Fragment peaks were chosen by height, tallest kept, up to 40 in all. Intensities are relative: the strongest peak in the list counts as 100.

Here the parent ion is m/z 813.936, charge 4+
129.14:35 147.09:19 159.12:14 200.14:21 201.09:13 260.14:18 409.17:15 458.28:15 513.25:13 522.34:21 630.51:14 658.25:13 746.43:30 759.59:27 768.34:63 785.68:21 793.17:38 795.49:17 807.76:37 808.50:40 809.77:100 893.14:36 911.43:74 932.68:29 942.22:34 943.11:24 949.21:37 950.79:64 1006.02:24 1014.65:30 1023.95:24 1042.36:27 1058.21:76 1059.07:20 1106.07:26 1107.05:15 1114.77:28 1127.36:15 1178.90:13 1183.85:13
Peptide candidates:
* LASHIFVKEISQDSLAARDGNIQEGDVVLK - secure, 99%
Elemental formula: C142H234N40O47; Calculated monoisotopic mass: 3251.7150 Da; Neutral mass: 3251.715 Da
Fragment annotation: y(1)-H2O at 129.14; y(1) at 147.09; y(2) at 260.14; b(4) at 409.17; y(4) at 458.28; b(9)++ at 513.25; b(5) at 522.34; y(6) at 630.51; y(7) at 759.59; b(7) at 768.34; y(15)++ at 793.17; prec-H2O++++ at 809.77; y(17)++ at 893.14; y(25)+++ at 911.43; b(26)+++ at 932.68; y(26)+++ at 949.21; y(18)++ at 950.79; y(19)++ at 1014.65; y(28)+++ at 1023.95; y(20)++ at 1058.21; y(10) or y(21)++ at 1114.77; b(21)++ at 1127.36; b(22)++ at 1183.85

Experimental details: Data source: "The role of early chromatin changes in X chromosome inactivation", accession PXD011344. Sampled organism(s): Mus musculus. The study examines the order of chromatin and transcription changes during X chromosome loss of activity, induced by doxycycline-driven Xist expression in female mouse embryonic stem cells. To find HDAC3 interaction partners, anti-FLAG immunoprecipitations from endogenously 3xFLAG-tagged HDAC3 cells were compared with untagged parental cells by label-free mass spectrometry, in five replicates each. Nuclear extracts, anti-FLAG M2 magnetic bead IP, on-bead trypsin/LysC digestion, C18 StageTip desalting; nano-LC on 50 cm C18 column, 100 min gradient, Orbitrap Fusion with HCD fragmentation and ion trap MS2; label-free quantification. Sample details: strain: TX1072 female embryonic stem cell line or derived clone; material: embryonic stem cell nuclear extract; extract: anti-FLAG immunoprecipitation, on-bead digest. The sample was digested using trypsin. The instrument was Orbitrap Fusion, and the fragmentation method was HCD. Fragment tolerance: 0.5 m/z.